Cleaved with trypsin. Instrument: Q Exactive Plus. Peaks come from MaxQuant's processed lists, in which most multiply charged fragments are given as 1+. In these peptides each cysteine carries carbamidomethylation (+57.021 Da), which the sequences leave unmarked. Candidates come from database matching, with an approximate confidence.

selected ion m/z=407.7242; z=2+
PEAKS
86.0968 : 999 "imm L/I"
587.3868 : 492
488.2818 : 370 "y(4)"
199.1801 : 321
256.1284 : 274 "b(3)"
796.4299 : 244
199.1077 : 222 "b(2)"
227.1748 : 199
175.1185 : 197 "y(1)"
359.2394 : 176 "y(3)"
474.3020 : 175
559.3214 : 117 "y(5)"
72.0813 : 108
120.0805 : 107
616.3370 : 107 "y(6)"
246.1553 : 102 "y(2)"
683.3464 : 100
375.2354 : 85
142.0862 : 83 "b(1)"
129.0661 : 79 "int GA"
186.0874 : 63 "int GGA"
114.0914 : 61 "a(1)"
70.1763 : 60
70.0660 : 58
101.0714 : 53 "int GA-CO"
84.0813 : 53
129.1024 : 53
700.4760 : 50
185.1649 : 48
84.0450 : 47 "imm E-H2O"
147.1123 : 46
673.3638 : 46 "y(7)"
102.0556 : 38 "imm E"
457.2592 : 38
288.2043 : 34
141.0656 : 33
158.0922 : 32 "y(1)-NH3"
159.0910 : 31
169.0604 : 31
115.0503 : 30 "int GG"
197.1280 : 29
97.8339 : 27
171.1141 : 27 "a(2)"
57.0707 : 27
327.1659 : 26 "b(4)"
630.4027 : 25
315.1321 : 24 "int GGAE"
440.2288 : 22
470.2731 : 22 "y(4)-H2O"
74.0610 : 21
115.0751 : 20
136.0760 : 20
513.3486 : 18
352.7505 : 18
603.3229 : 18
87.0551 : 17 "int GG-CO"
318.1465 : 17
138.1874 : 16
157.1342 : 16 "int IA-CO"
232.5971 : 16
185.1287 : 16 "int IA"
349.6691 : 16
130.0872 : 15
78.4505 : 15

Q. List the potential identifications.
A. (+27.99)-LGGAEIAR [90%]

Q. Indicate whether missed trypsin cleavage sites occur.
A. There are none.

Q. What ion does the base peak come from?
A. m/z: 86.0968 | Ion: imm L/I | Description: the immonium ion of leucine or isoleucine

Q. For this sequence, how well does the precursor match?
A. Theoretical m/z 407.7245; mass error -0.8 ppm.